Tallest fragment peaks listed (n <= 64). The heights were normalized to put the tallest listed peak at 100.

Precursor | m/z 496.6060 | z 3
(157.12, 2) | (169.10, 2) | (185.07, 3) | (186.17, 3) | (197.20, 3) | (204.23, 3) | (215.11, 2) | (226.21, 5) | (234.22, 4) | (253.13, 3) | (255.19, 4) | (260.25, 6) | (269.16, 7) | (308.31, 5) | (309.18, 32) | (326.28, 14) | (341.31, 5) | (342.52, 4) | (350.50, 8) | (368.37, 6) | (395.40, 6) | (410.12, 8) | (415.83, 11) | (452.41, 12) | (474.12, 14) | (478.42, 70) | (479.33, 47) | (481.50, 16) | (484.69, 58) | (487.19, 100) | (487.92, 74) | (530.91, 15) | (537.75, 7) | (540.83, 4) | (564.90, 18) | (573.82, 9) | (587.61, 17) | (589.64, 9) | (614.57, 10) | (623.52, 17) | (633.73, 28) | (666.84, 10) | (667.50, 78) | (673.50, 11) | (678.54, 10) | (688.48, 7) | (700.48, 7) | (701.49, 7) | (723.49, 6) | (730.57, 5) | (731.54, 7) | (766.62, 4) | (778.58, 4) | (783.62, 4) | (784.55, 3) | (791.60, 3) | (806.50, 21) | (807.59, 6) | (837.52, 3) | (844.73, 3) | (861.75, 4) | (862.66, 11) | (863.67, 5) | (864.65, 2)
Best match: EIANAISTNK[+8.0142]PDAK[+8.0142] [very high]
Calculated mass: 1486.7962 Da
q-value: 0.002
Source protein: Transcription termination factor Rho (rho, A0A0H3KHZ8)
Residues: 198-211
Protein's organism: Staphylococcus aureus
Residues the ladder does not order: E1-I2, A3-N4, A5-S7, N9-D12
Peak labels:
226.21  y2 +AK[+8.0142]
688.48  y6
395.40  y7²⁺ +T
530.91  y10²⁺ +AIS
623.52  y12²⁺ +AN
667.50  b13²⁺
614.57  y12-H2O²⁺
215.11  a2
410.12  b4-H2O or y12-H2O³⁺

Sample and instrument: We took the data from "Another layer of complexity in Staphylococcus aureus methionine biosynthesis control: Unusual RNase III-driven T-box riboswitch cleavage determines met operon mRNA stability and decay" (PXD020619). The specimen is from Staphylococcus aureus subsp. aureus str. Newman. The protease used was trypsin. Fragments were measured at unit resolution, so match them within 0.5 m/z.